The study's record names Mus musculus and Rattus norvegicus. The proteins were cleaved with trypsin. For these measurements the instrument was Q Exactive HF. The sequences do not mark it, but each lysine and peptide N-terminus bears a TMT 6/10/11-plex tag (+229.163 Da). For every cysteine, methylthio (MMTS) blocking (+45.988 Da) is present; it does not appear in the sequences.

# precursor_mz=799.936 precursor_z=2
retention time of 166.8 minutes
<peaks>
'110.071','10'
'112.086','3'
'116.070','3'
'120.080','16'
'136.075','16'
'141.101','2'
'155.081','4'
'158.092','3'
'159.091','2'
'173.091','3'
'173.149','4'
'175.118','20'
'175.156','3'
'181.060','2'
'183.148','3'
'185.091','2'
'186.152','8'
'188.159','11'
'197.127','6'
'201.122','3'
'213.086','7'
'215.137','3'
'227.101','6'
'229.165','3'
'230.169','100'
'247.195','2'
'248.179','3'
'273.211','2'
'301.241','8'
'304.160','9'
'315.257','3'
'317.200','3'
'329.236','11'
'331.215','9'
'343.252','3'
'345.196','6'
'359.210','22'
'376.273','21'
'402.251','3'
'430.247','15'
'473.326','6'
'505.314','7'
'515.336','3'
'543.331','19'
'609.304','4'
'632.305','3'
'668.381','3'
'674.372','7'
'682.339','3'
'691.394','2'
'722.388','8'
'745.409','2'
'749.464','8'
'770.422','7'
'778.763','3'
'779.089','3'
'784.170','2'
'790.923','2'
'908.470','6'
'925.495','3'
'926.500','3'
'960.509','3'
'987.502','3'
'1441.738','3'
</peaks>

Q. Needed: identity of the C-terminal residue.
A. K = lysine.

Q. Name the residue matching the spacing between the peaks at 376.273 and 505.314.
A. With a residue mass of 129.043, glutamate (E) matches the gap of 129.041.

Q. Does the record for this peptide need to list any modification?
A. The answer is no.

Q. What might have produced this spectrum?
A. EALMAYWEK
ID confidence: 0.99

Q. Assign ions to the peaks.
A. {"y1": 376.273, "y2": 505.314, "y3": 691.394, "y5": 925.495, "b1": 359.210, "b2": 430.247, "b3": 543.331, "b4": 674.372, "b5": 745.409, "b6": 908.470, "a1": 331.215, "a2": 402.251, "a3": 515.336, "precursor-H2O²⁺": 790.923, "imm Y": 136.075, "imm W": 159.091, "intact tag": 230.169, "y5 13C": 926.500}